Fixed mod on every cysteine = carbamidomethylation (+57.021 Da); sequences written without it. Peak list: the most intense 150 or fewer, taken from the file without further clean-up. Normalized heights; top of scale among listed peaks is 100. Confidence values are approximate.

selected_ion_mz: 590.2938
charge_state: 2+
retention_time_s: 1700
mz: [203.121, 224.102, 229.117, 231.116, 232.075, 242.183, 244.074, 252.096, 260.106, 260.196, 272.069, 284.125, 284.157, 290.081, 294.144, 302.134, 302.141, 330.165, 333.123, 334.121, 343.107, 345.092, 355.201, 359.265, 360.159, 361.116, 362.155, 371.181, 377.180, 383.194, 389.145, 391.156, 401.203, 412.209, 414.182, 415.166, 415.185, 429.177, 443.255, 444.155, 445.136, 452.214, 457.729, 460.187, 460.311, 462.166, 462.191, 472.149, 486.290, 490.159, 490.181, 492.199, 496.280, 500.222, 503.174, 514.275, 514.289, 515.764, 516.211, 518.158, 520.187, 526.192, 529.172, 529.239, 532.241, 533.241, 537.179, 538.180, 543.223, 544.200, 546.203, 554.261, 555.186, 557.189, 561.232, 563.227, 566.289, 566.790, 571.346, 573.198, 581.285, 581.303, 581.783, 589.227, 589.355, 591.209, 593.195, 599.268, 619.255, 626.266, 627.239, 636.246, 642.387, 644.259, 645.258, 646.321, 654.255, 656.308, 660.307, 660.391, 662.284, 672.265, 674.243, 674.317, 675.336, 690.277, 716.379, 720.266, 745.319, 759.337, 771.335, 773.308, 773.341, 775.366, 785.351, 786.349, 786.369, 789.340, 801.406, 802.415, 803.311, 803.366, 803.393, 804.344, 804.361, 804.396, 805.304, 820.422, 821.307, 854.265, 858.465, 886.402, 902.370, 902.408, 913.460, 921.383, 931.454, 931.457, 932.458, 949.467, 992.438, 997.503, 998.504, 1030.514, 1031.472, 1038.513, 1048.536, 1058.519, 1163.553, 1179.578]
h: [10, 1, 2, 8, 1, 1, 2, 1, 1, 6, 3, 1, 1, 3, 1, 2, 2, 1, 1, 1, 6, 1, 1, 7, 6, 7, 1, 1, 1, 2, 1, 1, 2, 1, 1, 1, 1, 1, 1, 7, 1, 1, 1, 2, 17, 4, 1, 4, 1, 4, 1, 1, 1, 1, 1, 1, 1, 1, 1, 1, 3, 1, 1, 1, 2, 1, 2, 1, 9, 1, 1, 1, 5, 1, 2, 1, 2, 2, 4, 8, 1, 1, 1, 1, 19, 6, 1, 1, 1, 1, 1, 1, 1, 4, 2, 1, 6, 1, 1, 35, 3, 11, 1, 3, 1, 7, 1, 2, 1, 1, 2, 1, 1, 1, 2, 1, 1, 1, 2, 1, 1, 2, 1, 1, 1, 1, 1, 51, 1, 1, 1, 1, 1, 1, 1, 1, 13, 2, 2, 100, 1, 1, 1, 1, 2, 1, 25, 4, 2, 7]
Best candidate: MVECAETVLK, probability 99%
Formula: C49H86N12O17S2
Calculated mass: 1178.5675 Da
Precursor error: +4.7 ppm
Backbone bonds with an ion: 7 of 9
From protein: Serine--tRNA ligase (serS, B8GX53)
Position in protein: 357-366
Protein's organism: Caulobacter vibrioides
Measured neutral mass: 1178.573 Da
Explained peaks: y8 (949.467); y7 (820.422); y6 (660.391); y9 (1048.536); y4 (460.311); y8-H2O (931.454); a2 (203.121); b2 (231.116); internal ECA (361.116); y3 (359.265); precursor (1179.578); b3 (360.159); y2 (260.196); internal ECA-H2O (343.107); internal CAET (462.166); y5-H2O (571.346); internal ECAE (490.159); b4 (520.187); internal EC-H2O (272.069); internal EC (290.081); internal AETV (401.203); internal AET (302.134); b6 (720.266); internal VECA (460.187); internal VE (229.117); y8-H2O isotope (932.458); internal AET-H2O (284.125); b7-H2O (803.311); precursor-NH3^2 (581.783); internal ETV (330.165); internal CA (232.075); y7-NH3 (803.393); b7 (821.307); precursor-H2O^2 (581.285); y7-NH3 isotope (804.396); y6-H2O (642.387); b8-H2O (902.370); y9-H2O (1030.514); y9-H2O^2 (515.764); internal VEC (389.145)

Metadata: The sample was sourced from Caulobacter vibrioides NA1000. The sample: strain: NA1000; material: whole cells. The protein sample was treated with trypsin for digestion. The experiment used timsTOF Pro as its mass spectrometer.